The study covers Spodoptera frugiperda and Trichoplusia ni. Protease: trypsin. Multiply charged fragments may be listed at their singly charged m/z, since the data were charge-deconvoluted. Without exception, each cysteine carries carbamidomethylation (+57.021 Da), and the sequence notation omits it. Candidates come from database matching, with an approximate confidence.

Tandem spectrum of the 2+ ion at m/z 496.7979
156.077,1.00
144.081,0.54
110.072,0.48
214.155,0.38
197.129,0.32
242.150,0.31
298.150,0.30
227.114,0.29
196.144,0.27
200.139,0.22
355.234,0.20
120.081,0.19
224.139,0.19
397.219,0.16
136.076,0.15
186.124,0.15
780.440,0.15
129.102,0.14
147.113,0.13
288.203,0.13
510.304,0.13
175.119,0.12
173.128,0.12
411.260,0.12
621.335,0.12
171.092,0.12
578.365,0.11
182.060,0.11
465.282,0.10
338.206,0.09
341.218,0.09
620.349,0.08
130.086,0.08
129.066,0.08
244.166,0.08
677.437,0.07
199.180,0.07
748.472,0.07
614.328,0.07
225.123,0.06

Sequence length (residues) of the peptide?
It has 9 residues.

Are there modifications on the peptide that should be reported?
No, nothing to report.

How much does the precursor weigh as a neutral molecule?
Neutral mass: 991.581 Da; formula: (m/z − 1.00728) × 2.

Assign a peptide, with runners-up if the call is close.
{"QLLQLVAAH": "99%"}

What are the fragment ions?
110.07 is imm H, 156.08 is y1, 214.16 is a2, 224.14 is b2-H2O, 225.12 is b2-NH3, 227.11 is y2, 242.15 is b2, 298.15 is y3, 338.21 is b3-NH3, 341.22 is internal QLV, 355.23 is b3, 397.22 is y4, 465.28 is b4-H2O, 510.30 is y5, 578.37 is b5-H2O, 621.34 is y6-NH3, 677.44 is b6-H2O, 748.47 is b7-H2O

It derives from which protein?
Protein mahjong (LOC118278579, A0A9R0E6Q5, Spodoptera frugiperda), residues 834 to 842; number of other genes with the same peptide: 2.

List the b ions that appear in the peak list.
b2 and b3.

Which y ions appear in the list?
y1, y2, y3, y4 and y5.

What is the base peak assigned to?
The peak at m/z 156.077 is y1: the last residue (H), charge 1+.